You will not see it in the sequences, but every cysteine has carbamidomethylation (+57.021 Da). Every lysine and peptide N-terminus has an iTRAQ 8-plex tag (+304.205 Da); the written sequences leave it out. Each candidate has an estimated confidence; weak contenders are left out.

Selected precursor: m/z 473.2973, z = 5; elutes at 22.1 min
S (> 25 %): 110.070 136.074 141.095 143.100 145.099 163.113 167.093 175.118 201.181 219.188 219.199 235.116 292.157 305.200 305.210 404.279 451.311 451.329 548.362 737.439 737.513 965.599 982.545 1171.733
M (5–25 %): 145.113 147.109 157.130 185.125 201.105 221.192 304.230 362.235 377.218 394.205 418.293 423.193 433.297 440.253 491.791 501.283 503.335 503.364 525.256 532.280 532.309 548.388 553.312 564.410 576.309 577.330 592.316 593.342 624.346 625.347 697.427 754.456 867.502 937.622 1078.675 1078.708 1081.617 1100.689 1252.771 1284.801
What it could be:
#1 KPMILALARPDPK 98%
Modified residues: only the fixed ones
Monoisotopic mass: 2361.4698 Da
Error: -8.3 ppm
Matched intensity: 25%
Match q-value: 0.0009
Ion assignments: whole tag (305.210), y1 (451.311), y2 (548.362), b1 (737.513), a3 (937.622), b3 (965.599), b4 (1078.675), y7 (1100.689), y8 (1171.733), y9 (1284.801)

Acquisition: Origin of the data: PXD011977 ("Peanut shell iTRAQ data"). The sample comes from Arachis hypogaea. Sample details: run type: fraction series; material: shell; extract: high-pH reversed-phase peptide fraction; itraq channels: mixed treatment conditions. The digestion used trypsin. Run on TripleTOF 5600.